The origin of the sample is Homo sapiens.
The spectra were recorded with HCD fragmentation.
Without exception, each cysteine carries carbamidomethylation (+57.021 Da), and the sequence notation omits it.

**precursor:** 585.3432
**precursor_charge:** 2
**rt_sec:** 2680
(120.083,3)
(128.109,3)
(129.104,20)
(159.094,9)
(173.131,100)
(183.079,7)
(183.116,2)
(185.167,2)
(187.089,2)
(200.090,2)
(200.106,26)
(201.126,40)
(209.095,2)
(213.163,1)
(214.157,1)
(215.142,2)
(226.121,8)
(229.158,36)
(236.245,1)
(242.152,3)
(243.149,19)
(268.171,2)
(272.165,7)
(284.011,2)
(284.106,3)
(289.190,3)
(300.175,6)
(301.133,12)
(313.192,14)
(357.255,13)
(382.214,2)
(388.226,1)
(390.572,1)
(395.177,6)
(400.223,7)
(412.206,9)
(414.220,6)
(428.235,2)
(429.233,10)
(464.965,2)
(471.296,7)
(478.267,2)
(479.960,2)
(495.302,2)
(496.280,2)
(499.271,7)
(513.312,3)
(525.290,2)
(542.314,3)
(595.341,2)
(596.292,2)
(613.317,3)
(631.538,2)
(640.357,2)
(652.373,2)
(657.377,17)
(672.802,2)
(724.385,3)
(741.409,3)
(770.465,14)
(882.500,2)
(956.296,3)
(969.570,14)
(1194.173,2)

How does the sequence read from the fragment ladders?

A neutral mass of 1168.672 Da follows from the precursor at m/z 585.3432 with charge 2+.

y ladder from the C-terminus, baseline water + proton = 19.018:
y2 229.158: +210.140 = a gap that fits L/I + P (order open)
y3 357.255: +128.097 = K
y4 471.296: +114.041 = N
y5 657.377: +186.081 = W
y6 770.465: +113.088 = L/I
y8 969.570: +199.105 = a gap that fits A + Q (order open)
Gap from the last y ion to MH+: 200.11 = a gap that fits L/I + S, or T + V (order open)

b ladder from the N-terminus, baseline proton = 1.007:
b2 201.126: +200.119 = a gap that fits L/I + S, or T + V (order open)
b3 272.165: +71.039 = A
b4 400.223: +128.058 = Q
b5 513.312: +113.089 = L/I

Combined: <gap 200.119>AQLWNK<gap 210.140>. These steps give only the mass of each gap. Any L could be I.

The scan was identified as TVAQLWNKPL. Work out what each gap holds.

Gap 200.119 -> TV (200.116)
Gap 210.140 -> PL (210.137)
Total: 1168.660 Da calculated, 1168.672 Da from the precursor.

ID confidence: very strong, 99%
Fragment ions: 159.094 -> W immonium; 173.131 -> a2+; 183.116 -> b2-H2O+; 200.106 -> internal AQ; 201.126 -> b2+; 214.157 -> internal QL-CO; 229.158 -> y2+; 242.152 -> internal QL; 243.149 -> internal NK; 272.165 -> b3+; 300.175 -> internal LW; 301.133 -> internal WN; 313.192 -> internal AQL; 357.255 -> y3+; 382.214 -> b4-H2O+; 400.223 -> b4+; 414.220 -> internal LWN; 428.235 -> internal QLW; 429.233 -> internal WNK; 471.296 -> y4+; 495.302 -> b5-H2O+; 496.280 -> b5-NH3+; 499.271 -> internal AQLW; 513.312 -> b5+; 542.314 -> internal LWNK; 640.357 -> y5-NH3+; 657.377 -> y5+; 770.465 -> y6+; 969.570 -> y8+